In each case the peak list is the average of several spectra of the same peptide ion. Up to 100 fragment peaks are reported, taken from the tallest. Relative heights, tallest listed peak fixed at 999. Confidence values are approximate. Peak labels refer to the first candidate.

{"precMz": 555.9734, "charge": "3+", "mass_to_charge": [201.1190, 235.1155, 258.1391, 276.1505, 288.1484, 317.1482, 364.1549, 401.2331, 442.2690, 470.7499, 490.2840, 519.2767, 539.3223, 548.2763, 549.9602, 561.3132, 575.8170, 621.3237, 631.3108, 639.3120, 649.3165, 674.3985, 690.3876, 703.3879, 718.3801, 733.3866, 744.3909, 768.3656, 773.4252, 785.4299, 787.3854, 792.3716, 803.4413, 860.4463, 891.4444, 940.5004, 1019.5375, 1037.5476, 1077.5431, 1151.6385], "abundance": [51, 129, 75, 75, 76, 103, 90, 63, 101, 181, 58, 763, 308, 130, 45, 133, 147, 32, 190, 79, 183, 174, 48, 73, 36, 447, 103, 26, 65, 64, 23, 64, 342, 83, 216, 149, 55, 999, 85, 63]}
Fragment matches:
  201.1190 b2+
  235.1155 internal PH
  258.1391 y2-H2O+
  276.1505 y2+
  288.1484 b3+
  364.1549 internal PHE
  470.7499 y8++
  490.2840 y4+
  519.2767 y9++
  548.2763 internal PHEIA
  549.9602 precursor-H2O+++
  561.3132 y5+
  575.8170 y10++
  649.3165 internal PHEIAT
  674.3985 y6+
  733.3866 y13++
  785.4299 y7-H2O+
  803.4413 y7+
  940.5004 y8+
  1019.5375 y9-H2O+
  1037.5476 y9+
Sequence: SISDLIPHEIATIEK (secure)
Modifications: none; Calculated mass: 1664.8985 Da; Bond coverage: 10 of 14; Stretches of unproven order: S1-I2, D4-L5, T12-I13, E14-K15

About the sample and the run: The material is from Zea mays. The method of fragmentation was CID.